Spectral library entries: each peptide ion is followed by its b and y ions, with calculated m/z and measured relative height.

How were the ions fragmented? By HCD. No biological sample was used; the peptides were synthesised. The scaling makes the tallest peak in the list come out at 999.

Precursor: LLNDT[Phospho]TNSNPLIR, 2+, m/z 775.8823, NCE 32
175.1190;669 = y1
227.1754;559 = b2
288.2030;200 = y2
341.2183;160 = b3
456.2453;110 = b4
498.3398;959 = y4
612.3828;280 = y5
699.4148;639 = y6
813.4577;999 = y7
914.5054;979 = y8
1095.5194;150 = y9
1324.5892;350 = y11

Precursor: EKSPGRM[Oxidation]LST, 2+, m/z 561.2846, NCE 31
120.0655;70 = y1
207.0975;90 = y2
258.1448;220 = b2
328.1797;10 = b6^2
345.1768;410 = b3
389.1998;220 = y7^2
432.7158;50 = y8^2
458.2395;40 = b8^2
496.7633;100 = y9^2
501.7555;100 = b9^2
623.3181;20 = y5
655.3522;10 = b6
680.3396;90 = y6
777.3923;999 = y7
802.3876;20 = b7
864.4244;899 = y8
915.4717;20 = b8
1002.5037;10 = b9

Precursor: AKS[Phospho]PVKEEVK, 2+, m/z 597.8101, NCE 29
147.1128;340 = y1
200.1394;809 = b2
246.1812;430 = y2
367.1377;110 = b3
375.2238;60 = y3
414.7449;50 = y7^2
498.2441;160 = y8^2
504.2664;130 = y4
562.2916;70 = y9^2
632.3614;130 = y5
691.3539;60 = b6
828.4825;999 = y7
949.4390;200 = b8
995.4809;170 = y8
1048.5074;170 = b9

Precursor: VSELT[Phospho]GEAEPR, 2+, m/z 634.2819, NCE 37
175.1190;150 = y1
187.1077;150 = b2
272.1717;999 = y2
316.1503;90 = b3
401.2143;70 = y3
472.2514;480 = y4
601.2940;160 = y5
658.3155;579 = y6
839.3295;20 = y7

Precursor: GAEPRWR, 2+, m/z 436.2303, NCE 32
129.0659;190 = b2
175.1190;180 = y1
258.1085;30 = b3
307.6797;999 = y4^2
361.1983;80 = y2
372.2010;30 = y5^2
407.7196;30 = y6^2
511.2623;60 = b5
614.3521;40 = y4
697.3416;20 = b6
743.3947;20 = y5

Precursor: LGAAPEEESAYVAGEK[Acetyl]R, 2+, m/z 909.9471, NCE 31
171.1128;220 = b2
175.1190;60 = y1
242.1499;689 = b3
313.1870;130 = b4
345.2245;170 = y2
410.2398;20 = b5
474.2671;30 = y3
531.2885;300 = y4
539.2824;20 = b6
602.3256;509 = y5
668.3250;20 = b7
701.3940;360 = y6
753.8572;609 = y13^2
789.3757;90 = y14^2
797.3676;20 = b8
864.4574;470 = y7
884.3996;20 = b9
935.4945;280 = y8
955.4367;20 = b10
1022.5266;589 = y9
1118.5000;10 = b11
1151.5691;380 = y10
1280.6117;350 = y11
1409.6543;170 = y12
1506.7070;999 = y13
1577.7441;40 = y14

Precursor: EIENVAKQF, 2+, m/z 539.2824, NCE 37
166.0863;999 = y1
243.1339;270 = b2
294.1448;350 = y2
372.1765;50 = b3
422.2398;330 = y3
486.2195;60 = b4
493.2769;300 = y4
585.2878;50 = b5
592.3453;80 = y5
706.3882;80 = y6
835.4308;70 = y7
912.4785;50 = b8

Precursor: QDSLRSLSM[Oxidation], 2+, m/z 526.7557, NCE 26
166.0532;999 = y1
244.0928;180 = b2
253.0853;859 = y2
405.2129;40 = y7^2
453.2014;40 = y4
609.3025;220 = y5
722.3865;80 = y6
800.4261;210 = b7
809.4186;360 = y7
887.4581;310 = b8
924.4455;170 = y8

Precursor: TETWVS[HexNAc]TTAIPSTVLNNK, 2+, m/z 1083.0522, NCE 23
261.1557;10 = y2
332.1452;20 = b3
375.1987;50 = y3
488.2827;80 = y4
518.2245;70 = b4
587.3511;10 = y5
617.2930;150 = b5
872.4836;999 = y8
985.5677;210 = y9
1056.6047;170 = y10
1157.6525;120 = y11
1258.7002;100 = y12
1548.8115;40 = y13

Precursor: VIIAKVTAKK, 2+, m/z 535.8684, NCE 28
147.1128;250 = y1
213.1598;649 = b2
275.2078;40 = y2
326.2438;180 = b3
337.7316;30 = y6^2
346.2449;40 = y3
373.2502;30 = y7^2
397.2809;70 = b4
429.7922;859 = y8^2
447.2926;80 = y4
462.8157;10 = b9^2
486.3342;320 = y9^2
525.3759;30 = b5
546.3610;190 = y5
624.4443;100 = b6
674.4559;260 = y6
725.4920;50 = b7
745.4930;559 = y7
796.5291;80 = b8
858.5771;999 = y8
924.6241;120 = b9